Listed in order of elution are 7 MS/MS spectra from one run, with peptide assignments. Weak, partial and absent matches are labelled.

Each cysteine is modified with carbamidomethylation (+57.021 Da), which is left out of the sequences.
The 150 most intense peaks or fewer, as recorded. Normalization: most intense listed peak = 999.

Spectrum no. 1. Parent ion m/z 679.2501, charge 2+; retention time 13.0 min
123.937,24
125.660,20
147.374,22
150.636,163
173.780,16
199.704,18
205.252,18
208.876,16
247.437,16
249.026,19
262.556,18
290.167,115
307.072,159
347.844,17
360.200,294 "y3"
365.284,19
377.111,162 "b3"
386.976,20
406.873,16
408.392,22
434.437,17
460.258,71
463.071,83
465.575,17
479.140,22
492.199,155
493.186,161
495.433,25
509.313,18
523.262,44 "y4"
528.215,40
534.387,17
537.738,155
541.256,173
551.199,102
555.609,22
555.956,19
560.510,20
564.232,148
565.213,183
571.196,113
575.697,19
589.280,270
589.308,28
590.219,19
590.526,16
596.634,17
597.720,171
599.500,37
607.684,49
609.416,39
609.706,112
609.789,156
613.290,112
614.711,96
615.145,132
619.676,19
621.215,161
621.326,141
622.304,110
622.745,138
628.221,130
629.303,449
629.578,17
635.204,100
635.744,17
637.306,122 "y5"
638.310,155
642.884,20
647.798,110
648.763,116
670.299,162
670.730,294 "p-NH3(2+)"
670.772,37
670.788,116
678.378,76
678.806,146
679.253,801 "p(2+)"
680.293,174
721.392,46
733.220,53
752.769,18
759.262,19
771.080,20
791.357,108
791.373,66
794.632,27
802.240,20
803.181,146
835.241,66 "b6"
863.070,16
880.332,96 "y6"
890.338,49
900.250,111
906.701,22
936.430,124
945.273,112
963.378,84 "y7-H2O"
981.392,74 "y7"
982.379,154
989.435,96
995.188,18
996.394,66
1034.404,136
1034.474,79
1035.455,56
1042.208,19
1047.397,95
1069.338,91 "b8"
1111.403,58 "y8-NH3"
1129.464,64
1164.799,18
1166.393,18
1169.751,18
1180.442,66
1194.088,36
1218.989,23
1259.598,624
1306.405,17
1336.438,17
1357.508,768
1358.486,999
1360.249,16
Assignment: NDM[Oxidation]TY[Phospho]NYANR
Certainty: 90%
Mods: oxidation on M3 and phosphorylation on Y5 | Elemental formula: C52H77N16O23PS | Mass error: +3.7 ppm | Measured neutral mass: 1356.486 Da | Order taken from the database: N1-M3, N9-R10

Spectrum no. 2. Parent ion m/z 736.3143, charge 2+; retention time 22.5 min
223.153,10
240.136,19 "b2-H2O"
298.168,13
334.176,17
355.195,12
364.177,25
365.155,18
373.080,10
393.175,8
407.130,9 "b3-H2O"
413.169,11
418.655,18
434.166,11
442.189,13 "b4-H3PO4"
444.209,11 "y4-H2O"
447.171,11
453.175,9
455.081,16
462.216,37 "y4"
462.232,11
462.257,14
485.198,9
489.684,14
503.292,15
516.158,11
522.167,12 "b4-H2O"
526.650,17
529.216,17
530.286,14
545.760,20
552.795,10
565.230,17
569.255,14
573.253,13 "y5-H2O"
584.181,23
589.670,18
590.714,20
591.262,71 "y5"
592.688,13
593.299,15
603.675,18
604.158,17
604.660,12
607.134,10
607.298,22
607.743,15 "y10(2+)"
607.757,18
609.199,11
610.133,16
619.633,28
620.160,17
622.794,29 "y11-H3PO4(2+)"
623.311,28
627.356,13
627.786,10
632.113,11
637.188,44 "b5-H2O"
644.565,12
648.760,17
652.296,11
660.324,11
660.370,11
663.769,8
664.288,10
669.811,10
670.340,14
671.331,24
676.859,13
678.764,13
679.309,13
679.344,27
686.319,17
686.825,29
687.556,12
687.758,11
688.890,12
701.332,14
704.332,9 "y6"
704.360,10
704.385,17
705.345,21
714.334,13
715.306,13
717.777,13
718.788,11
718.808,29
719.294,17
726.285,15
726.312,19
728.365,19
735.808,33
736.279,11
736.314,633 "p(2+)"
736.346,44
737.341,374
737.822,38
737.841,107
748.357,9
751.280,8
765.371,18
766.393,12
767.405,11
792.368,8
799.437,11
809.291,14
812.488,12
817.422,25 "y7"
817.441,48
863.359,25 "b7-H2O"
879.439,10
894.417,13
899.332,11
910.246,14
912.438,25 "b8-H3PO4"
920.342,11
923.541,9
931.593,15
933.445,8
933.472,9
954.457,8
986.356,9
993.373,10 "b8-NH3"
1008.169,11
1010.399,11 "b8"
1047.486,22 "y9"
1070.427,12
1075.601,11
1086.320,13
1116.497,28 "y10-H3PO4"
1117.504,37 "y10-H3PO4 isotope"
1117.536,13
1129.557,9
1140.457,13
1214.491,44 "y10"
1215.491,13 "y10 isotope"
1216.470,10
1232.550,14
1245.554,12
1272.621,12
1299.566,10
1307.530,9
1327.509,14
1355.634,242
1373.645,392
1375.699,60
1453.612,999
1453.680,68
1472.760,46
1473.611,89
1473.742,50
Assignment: EKS[Phospho]DDILEEGEK
Certainty: 90%
Mods: phosphorylation on S3 | Elemental formula: C57H95N14O29P | Mass error: +0.9 ppm | Measured neutral mass: 1470.614 Da | Order taken from the database: E1-K2, E9-K12

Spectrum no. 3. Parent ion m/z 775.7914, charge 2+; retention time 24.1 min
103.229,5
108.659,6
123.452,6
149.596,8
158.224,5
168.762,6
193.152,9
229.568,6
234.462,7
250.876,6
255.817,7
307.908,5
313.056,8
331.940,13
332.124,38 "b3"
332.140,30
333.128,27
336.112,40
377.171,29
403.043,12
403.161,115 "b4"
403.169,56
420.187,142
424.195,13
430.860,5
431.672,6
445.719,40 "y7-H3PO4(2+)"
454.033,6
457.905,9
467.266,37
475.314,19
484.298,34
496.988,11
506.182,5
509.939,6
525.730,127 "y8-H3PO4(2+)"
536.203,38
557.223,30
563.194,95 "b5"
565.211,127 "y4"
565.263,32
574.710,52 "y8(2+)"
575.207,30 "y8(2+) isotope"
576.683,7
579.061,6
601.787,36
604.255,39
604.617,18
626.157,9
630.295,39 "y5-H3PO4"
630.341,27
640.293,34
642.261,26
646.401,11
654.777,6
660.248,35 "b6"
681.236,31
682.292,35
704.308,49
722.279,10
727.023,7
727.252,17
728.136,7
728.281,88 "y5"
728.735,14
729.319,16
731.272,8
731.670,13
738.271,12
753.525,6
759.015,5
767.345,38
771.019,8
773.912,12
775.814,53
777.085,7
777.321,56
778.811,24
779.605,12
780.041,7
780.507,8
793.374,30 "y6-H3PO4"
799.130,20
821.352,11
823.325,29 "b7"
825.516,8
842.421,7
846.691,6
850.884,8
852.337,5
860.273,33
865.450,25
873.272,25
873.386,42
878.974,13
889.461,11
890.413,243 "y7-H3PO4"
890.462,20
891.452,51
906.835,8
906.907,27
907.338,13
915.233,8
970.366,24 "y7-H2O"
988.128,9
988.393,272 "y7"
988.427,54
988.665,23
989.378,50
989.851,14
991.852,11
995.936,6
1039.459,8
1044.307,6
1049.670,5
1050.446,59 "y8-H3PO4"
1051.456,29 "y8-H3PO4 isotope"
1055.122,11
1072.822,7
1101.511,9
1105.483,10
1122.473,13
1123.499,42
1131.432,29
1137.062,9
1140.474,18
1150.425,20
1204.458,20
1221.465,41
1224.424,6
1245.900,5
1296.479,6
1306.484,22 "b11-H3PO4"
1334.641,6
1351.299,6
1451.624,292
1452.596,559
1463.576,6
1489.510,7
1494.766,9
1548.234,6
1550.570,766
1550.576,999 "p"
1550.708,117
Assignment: [Gln->pyro-Glu]-QGYACPYYHNS[Phospho]K
Certainty: 99%
Mods: cyclisation to pyroglutamate on the N-terminus and phosphorylation on S11 | Elemental formula: C66H88N17O23PS | Mass error: -1.0 ppm | Measured neutral mass: 1549.568 Da | Order taken from the database: Q1-Y3, H9-K12

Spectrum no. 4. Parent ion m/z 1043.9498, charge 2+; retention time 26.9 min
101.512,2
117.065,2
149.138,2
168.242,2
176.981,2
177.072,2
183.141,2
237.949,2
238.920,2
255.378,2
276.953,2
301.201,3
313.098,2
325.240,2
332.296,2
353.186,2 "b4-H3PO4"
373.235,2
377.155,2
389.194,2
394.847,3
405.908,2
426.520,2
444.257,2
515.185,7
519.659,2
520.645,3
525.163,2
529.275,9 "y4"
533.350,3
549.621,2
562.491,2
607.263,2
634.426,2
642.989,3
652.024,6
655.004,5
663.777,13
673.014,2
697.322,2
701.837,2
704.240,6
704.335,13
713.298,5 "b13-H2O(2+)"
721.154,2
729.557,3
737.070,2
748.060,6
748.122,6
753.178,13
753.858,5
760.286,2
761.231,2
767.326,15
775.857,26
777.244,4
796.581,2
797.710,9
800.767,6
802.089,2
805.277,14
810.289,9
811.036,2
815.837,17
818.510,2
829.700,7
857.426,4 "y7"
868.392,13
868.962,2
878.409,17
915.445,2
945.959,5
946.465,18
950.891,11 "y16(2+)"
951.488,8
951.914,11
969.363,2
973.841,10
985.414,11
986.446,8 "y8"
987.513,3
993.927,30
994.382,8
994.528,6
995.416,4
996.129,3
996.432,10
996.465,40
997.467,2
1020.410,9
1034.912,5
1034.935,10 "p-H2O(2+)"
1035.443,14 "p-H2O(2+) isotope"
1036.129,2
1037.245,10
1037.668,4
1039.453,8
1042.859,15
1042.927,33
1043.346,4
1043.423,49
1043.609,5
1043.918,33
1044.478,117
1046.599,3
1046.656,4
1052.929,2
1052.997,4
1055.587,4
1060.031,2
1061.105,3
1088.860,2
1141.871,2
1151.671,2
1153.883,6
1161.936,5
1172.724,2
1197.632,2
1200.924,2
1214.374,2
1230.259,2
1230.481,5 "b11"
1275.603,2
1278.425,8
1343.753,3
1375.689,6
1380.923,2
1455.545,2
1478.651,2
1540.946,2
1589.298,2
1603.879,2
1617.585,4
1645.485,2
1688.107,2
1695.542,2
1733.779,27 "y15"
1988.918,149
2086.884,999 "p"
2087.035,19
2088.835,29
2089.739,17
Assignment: SVS[Phospho]PS[Phospho]PSVLSEGRDEPQR
Certainty: 30%
Also possible: SVS[Phospho]PSPSVLS[Phospho]EGRDEPQR, probability 10%; SVS[Phospho]PSPS[Phospho]VLSEGRDEPQR, probability 10%; anything else, probability 50%
Positional isomers that this scan does not fully resolve.
Measured neutral mass: 2085.885 Da

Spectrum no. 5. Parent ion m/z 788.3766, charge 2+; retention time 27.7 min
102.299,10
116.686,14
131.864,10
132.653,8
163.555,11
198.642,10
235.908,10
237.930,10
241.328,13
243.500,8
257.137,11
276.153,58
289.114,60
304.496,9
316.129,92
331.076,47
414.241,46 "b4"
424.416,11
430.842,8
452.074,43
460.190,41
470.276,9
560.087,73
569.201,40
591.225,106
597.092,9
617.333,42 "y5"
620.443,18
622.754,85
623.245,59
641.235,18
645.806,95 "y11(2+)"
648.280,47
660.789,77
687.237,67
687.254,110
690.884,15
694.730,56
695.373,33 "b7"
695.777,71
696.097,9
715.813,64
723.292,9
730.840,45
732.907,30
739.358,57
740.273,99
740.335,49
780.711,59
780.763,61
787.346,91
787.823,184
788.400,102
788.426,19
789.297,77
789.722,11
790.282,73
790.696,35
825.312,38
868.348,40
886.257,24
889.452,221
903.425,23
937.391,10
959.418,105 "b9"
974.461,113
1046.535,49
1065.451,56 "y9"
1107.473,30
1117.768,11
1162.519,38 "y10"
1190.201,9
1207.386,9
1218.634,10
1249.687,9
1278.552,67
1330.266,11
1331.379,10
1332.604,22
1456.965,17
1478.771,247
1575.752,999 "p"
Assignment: AVDKPPSPS[Phospho]PIEMK
Certainty: 80%
Also possible: AVDKPPS[Phospho]PSPIEMK, probability 5%
Positional isomers that this scan does not fully resolve.
Measured neutral mass: 1574.739 Da

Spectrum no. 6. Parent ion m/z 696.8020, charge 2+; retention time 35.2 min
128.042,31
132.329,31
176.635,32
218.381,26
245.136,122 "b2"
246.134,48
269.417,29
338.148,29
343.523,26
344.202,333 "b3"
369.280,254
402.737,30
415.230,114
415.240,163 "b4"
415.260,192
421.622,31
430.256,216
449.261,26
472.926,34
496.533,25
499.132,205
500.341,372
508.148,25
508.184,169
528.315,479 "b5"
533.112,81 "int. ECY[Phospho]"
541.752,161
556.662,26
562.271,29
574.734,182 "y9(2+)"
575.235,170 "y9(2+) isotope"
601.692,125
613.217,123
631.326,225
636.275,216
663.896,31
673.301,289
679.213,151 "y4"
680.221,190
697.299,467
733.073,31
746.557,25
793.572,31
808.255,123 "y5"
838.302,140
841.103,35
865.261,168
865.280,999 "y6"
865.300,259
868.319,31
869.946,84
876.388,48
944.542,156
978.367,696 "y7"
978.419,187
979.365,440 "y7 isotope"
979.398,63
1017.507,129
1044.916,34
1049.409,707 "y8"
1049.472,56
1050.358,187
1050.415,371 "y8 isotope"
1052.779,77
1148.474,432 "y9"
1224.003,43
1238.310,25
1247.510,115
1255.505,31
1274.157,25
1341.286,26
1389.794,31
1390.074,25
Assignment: MLVALGECY[Phospho]EK
Certainty: 99%
Mods: phosphorylation on Y9 | Elemental formula: C57H94N13O21PS2 | Mass error: +2.0 ppm | Measured neutral mass: 1391.589 Da | Order taken from the database: M1-L2, C8-K11

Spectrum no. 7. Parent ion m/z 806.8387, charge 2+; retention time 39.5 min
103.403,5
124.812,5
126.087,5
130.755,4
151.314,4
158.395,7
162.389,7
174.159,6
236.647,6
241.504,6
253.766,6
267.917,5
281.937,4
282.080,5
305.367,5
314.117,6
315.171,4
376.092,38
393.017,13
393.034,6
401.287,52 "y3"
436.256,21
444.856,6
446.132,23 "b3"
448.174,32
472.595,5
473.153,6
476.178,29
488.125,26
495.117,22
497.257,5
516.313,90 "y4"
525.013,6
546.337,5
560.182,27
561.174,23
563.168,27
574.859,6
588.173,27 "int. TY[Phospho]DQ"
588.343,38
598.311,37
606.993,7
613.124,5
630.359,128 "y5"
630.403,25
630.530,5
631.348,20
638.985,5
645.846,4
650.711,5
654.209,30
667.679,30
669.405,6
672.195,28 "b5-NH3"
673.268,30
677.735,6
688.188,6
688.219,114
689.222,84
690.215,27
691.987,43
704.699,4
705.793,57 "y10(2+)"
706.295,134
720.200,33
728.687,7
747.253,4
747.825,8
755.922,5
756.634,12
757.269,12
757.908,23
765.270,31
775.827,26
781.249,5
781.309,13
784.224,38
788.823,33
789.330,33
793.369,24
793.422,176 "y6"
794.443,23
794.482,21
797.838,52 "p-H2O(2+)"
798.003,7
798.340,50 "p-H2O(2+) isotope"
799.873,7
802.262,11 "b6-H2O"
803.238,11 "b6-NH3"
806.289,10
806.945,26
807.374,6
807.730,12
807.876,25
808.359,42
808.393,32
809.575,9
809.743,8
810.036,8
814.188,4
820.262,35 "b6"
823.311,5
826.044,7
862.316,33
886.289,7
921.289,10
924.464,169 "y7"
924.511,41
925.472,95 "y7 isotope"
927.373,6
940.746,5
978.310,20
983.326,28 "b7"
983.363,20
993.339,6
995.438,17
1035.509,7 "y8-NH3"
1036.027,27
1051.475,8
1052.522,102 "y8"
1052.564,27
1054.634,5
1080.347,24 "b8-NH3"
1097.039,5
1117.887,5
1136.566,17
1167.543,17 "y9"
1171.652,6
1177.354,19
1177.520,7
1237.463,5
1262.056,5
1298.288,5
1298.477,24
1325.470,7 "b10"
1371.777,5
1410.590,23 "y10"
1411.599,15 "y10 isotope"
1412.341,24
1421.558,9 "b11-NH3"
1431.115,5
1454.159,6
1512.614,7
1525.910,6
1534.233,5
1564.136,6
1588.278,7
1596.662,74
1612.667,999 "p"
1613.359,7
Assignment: TTY[Phospho]DQMYNDLLR
Certainty: 99%
Mods: phosphorylation on Y3 | Elemental formula: C66H102N17O26PS | Mass error: -0.7 ppm | Measured neutral mass: 1611.663 Da | Order taken from the database: L11-R12

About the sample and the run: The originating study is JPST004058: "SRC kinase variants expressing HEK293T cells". The sample is from Homo sapiens. Lysate digested with EasyPep Mini kit; phosphopeptides enriched with High-Select TiO2 kit; LC-MS/MS. Conditions of this sample: strain: HEK293T; material: cell lysate; extract: TiO2 phosphopeptide enrichment. Proteins were subjected to digestion with trypsin.